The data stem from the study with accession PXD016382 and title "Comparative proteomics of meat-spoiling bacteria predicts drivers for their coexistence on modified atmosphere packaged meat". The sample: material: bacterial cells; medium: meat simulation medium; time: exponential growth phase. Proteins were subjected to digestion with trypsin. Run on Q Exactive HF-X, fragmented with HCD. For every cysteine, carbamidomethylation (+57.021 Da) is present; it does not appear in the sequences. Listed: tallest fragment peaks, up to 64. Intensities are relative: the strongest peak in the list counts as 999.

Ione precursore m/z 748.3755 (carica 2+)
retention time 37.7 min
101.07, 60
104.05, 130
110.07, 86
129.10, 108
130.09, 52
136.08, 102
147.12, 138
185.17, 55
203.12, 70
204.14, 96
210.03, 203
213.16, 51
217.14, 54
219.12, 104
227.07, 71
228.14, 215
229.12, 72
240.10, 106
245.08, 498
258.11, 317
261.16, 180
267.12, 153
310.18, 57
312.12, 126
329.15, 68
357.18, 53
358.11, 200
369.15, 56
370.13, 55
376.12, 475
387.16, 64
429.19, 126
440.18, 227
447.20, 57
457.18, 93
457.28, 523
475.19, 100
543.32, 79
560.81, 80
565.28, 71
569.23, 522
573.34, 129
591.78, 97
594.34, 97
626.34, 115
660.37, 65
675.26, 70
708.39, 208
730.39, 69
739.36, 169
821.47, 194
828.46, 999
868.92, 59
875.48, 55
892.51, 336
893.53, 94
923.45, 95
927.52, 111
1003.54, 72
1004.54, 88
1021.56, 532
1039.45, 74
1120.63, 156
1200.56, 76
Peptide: EDMVEAINHPVNK (prob. 0.99)
PTMs: none
Formula: C63H102N18O22S
Matched intensity: 51%
Backbone bonds with an ion: 10 of 12
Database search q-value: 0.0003
Protein: Cof-type HAD-IIB family hydrolase (BTBSAS_40133, A0A291KEW8)
Taxon: Brochothrix thermosphacta
Stretches of unproven order: E1-D2, P10-V11
Matched peaks:
101.07, 60 <?>
104.05, 130 <Imm-M>
110.07, 86 <Imm-H>
129.10, 108 <y1-H2O>
130.09, 52 <y1-NH3>
136.08, 102 <?>
147.12, 138 <y1>
185.17, 55 <?>
203.12, 70 <?>
204.14, 96 <?>
210.03, 203 <?>
213.16, 51 <?>
217.14, 54 <?>
219.12, 104 <?>
227.07, 71 <b2-H2O>
228.14, 215 <internal-IN>
229.12, 72 <internal-VE>
240.10, 106 <?>
245.08, 498 <b2>
258.11, 317 <?>
261.16, 180 <y2>
267.12, 153 <?>
310.18, 57 <?>
312.12, 126 <?>
329.15, 68 <?>
357.18, 53 <?>
358.11, 200 <b3-H2O>
369.15, 56 <?>
370.13, 55 <?>
376.12, 475 <b3>
387.16, 64 <?>
429.19, 126 <?>
440.18, 227 <?>
447.20, 57 <a4>
457.18, 93 <b4-H2O>
457.28, 523 <y4>
475.19, 100 <b4>
543.32, 79 <?>
560.81, 80 <y10++>
565.28, 71 <?>
569.23, 522 <?>
573.34, 129 <?>
591.78, 97 <?>
594.34, 97 <y5>
626.34, 115 <y11++>
660.37, 65 <?>
675.26, 70 <?>
708.39, 208 <y6>
730.39, 69 <?>
739.36, 169 <p-H2O++>
821.47, 194 <y7>
828.46, 999 <?>
868.92, 59 <?>
875.48, 55 <y8-NH3>
892.51, 336 <y8>
893.53, 94 <?>
923.45, 95 <?>
927.52, 111 <?>
1003.54, 72 <y9-H2O>
1004.54, 88 <y9-NH3>
1021.56, 532 <y9>
1039.45, 74 <?>
1120.63, 156 <y10>
1200.56, 76 <?>